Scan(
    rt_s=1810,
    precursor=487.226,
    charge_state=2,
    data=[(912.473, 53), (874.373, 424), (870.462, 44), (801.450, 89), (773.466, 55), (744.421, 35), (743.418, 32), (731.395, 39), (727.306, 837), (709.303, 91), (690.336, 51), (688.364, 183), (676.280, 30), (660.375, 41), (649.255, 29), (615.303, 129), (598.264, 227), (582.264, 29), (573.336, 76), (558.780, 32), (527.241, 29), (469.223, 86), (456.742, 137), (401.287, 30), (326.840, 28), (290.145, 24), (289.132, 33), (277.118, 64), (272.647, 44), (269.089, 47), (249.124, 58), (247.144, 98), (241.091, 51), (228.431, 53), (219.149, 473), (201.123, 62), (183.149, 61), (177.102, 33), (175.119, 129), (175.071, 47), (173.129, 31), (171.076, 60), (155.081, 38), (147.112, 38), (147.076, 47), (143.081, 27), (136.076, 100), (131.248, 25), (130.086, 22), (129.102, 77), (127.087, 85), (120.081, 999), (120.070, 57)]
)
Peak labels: {"y1": 175.12, "y3": 469.22, "y4": 598.26, "y5": 727.31, "y6": 874.37, "b2": 247.14, "y2-NH3": 289.13, "y5-H2O": 709.30, "a2": 219.15, "int FE-CO": 249.12, "int FE": 277.12, "immonium F": 120.08, "immonium Y": 136.08}
Best match: VFEEYMR
Confidence in the match: 0.99
PTMs: none; Calculated monoisotopic mass: 972.4375 Da; Explained intensity: 63%; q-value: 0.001; Precursor neutral mass: 972.437 Da; Stretches of unproven order: Y5-M6

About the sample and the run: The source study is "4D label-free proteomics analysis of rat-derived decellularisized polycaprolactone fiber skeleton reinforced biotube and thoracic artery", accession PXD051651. Sample organism: Rattus norvegicus. The study profiles the proteins in two decellularized rat-derived scaffolds to judge their capacity to induce vascular regeneration as vascular grafts. It compares a decellularized polycaprolactone fiber skeleton reinforced biotube with decellularized thoracic artery using label-free proteomics. Protein digestion was performed with trypsin. Fragmentation was carried out by HCD, with Orbitrap Fusion as the instrument.